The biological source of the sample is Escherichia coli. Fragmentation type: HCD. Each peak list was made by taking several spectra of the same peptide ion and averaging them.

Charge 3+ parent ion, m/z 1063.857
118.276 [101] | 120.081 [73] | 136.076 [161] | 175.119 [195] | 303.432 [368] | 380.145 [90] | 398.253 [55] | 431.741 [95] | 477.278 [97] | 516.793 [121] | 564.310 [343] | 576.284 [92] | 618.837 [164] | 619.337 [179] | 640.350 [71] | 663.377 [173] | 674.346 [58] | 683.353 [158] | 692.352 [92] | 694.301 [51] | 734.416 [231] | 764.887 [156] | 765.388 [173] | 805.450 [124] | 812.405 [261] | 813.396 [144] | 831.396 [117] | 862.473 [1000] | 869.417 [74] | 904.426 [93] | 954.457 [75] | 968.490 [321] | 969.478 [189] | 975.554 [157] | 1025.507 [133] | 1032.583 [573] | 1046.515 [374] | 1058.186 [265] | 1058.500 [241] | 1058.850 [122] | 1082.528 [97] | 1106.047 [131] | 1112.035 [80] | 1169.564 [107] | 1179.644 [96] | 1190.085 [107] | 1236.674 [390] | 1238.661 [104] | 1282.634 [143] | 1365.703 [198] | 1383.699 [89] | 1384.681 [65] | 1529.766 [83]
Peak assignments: y1 +R (175.119); y4 +SSK (477.278); y5 +S (564.310); y6 +V (663.377); y7 +A (734.416); y8 +A (805.450); y9 +G (862.473); y9(2+) (431.741); y10 +I (975.554); y11 +G (1032.583); y11(2+) (516.793); y12 +F (1179.644); y13 +G (1236.674); y13(2+) (618.837); y14 +E (1365.703); y14(2+) (683.353); y15(2+) +Y (764.887); y18(2+) +TYD (954.457); b4 (398.253); b6 +QN (640.350); b8 +GD (812.405); b9 +G (869.417); b10 +V (968.490); b11 +G (1025.507); b12 +G (1082.528); b13 +S (1169.564); b14 +I (1282.634); b15 +T (1383.699); b15(2+) (692.352); b17(2+) +YD (831.396); y14-H2O(2+) (674.346); y16-H2O(2+) (813.396); b13-H2O(2+) (576.284); b18-NH3(2+) (904.426); precursor-NH3(3+) (1058.186); int. TYD (380.145); immonium F (120.081); immonium Y (136.076); y13(2+) isotope (619.337); y15(2+) isotope (765.388); b10 isotope (969.478); b15 isotope (1384.681)
Suggested sequence: GALRQNGDGVGGSITYDYEGFGIGAAVSSSKR (99%)
PTMs: none
Calculated mass: 3188.5487 Da
Explained intensity: 81%
Order taken from the database: G1-R4, Q5-N6, G7-D8, Y16-D17, S29-K31